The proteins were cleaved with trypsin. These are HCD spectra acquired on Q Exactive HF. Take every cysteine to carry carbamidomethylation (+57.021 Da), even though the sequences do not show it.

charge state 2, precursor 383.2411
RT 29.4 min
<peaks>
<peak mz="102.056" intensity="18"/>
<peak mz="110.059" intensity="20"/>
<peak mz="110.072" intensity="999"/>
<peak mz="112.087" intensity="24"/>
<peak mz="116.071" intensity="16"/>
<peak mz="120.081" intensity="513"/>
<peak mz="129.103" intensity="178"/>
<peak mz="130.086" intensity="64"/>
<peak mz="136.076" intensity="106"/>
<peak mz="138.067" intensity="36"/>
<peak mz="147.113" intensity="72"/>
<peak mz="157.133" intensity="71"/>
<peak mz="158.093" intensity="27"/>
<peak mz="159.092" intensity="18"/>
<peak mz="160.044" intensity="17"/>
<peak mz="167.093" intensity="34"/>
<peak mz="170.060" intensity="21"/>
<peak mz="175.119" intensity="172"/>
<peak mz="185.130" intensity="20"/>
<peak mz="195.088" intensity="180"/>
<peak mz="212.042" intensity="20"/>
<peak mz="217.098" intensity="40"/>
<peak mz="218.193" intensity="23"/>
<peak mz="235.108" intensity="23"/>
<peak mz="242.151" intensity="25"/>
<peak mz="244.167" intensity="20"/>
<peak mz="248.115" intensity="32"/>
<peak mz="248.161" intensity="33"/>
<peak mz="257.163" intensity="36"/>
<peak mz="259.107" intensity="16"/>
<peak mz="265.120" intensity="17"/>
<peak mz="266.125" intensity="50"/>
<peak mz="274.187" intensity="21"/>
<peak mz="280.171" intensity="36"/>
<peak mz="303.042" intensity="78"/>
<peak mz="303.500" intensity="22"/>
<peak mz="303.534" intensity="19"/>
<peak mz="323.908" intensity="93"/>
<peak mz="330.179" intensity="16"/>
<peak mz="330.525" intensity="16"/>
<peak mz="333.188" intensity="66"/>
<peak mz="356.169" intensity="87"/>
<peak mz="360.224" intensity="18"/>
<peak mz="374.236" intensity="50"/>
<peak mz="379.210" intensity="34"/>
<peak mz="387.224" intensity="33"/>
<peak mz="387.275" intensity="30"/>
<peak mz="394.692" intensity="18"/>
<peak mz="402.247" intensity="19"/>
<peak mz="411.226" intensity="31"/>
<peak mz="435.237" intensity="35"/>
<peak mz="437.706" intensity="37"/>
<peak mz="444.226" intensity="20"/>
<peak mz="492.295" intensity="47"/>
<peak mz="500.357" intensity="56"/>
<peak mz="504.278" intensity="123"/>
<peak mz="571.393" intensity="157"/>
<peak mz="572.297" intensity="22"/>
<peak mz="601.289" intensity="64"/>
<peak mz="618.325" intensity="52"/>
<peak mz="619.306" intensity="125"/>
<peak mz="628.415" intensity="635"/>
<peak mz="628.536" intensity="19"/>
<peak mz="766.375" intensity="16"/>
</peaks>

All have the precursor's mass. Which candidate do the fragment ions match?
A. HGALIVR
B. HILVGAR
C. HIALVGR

The answer is A, HGALIVR. Looking at matched b and y ions, we get 10 for A, 3 for B and 2 for C.

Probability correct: 99%
Ion assignments:
110.072	imm H
112.087	imm R-NH3
157.133	int. AL-CO
158.093	y1-NH3+
167.093	a2+
175.119	y1+
185.130	int. AL
195.088	b2+
242.151	int. GAL
248.115	b3-H2O+
257.163	y2-NH3+
266.125	b3+
274.187	y2+
374.236	parent-H2O++
379.210	b4+
387.275	y3+
492.295	b5+
500.357	y4+
571.393	y5+
628.415	y6+